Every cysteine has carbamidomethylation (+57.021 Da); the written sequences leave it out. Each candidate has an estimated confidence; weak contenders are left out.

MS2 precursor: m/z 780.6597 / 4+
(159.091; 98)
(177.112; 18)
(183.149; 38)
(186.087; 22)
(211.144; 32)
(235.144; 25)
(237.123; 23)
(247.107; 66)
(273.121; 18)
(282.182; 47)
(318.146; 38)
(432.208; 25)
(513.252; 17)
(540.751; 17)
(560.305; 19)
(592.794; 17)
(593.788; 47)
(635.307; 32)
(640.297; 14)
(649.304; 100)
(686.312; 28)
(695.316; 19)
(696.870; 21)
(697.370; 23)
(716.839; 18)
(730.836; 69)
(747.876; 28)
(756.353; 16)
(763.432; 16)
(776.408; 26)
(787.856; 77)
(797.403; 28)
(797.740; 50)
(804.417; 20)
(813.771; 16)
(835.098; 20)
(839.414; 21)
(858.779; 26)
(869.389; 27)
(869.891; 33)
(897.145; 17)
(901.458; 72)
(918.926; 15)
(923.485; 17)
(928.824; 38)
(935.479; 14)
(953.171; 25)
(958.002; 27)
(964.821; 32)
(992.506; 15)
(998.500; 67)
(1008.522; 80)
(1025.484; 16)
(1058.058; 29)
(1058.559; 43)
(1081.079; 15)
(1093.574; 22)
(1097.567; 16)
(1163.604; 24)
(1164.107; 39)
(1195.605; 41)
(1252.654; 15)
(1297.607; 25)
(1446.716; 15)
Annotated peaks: 747.876 is y14 2+, 804.417 is y15 2+, 901.458 is y17 2+, 958.002 is y18 2+, 1008.522 is y19 2+, 1058.058 is y20 2+, 1093.574 is y21 2+, 1195.605 is y23 2+, 797.403 is y23 3+, 835.098 is y24 3+, 858.779 is y25 3+, 928.824 is y27 3+, 696.870 is y27 4+, 1163.604 is y23-CH4SO 2+, 247.107 is b2-H2O, 318.146 is b3-H2O, 237.123 is a2, 282.182 is internal APL, 797.740 is y23 3+ 13C, 1058.559 is y20 2+ 13C, 1164.107 is y23-CH4SO 2+ 13C
Interpretation: YTAPLAIGM(+15.99)AVTLGHLGTIRYTGASMNPAR
Est. probability: 90%
Mods: oxidation on M9 | Calculated mass: 3118.6056 Da | Cleavages seen: 11 of 29 | Protein: MIP17260p (Prip, D3DMU9) | Residues whose order the peaks leave open: Y1-A3, P4-L5, G8-M9, G14-H15, G17-R30

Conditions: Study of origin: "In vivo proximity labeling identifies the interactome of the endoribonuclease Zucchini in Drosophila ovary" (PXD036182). The biological source of the sample is Drosophila melanogaster. The proteins underwent trypsin digestion. Note that the data were acquired on Orbitrap Eclipse with HCD fragmentation.